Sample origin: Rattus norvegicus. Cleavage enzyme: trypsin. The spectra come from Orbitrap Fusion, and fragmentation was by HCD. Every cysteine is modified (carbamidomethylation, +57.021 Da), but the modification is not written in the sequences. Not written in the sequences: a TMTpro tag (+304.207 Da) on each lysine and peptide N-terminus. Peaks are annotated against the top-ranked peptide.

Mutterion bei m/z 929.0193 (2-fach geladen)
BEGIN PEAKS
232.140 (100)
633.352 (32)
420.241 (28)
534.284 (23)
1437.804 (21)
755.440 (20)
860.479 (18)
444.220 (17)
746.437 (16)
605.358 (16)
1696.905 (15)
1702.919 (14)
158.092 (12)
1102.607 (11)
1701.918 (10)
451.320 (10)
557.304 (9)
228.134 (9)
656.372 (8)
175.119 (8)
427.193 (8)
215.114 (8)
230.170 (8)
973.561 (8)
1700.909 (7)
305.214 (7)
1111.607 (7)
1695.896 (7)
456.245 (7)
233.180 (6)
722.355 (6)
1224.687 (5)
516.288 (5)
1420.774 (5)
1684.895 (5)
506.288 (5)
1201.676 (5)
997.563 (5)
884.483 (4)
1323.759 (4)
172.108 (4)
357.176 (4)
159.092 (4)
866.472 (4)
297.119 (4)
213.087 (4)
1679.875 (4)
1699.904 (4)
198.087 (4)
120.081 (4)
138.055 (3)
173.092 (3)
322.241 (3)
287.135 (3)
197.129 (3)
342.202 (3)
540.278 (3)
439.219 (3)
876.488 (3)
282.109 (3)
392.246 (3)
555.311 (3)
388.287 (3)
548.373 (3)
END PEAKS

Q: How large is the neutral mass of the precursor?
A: Subtract 1.00728 from the m/z and multiply the result by 2: 1856.024 Da.

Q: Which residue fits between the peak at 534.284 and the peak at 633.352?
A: Measured gap 99.068 versus residue mass 99.068: a match to valine (V).

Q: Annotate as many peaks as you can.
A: 158.092 y1-NH3, 175.119 y1, 213.087 PD internal, 215.114 y2-NH3, 228.134 IN internal, 232.140 y2, 305.214 whole tag, 342.202 LEV internal, 357.176 NLE internal, 392.246 a1, 420.241 b1, 427.193 y4-NH3, 444.220 y4, 456.245 NLEV internal, 506.288 a2, 534.284 b2, 540.278 y5-NH3, 557.304 y5, 605.358 a3, 633.352 b3, 656.372 y6, 746.437 b4, 755.440 y7, 860.479 b5, 866.472 y8-H2O, 884.483 y8, 973.561 b6, 997.563 y9, 1102.607 b7, 1111.607 y10, 1201.676 b8, 1224.687 y11, 1323.759 y12, 1420.774 y13-NH3, 1437.804 y13

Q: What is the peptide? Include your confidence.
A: DNVINLEVVLPDGR
Assignment confidence: 0.99

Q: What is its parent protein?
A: D-lactate dehydrogenase (cytochrome) (Ldhd, Q7TPJ4), residues 197 to 210.

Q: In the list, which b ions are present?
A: b1, b2, b3, b4, b5, b6, b7 and b8.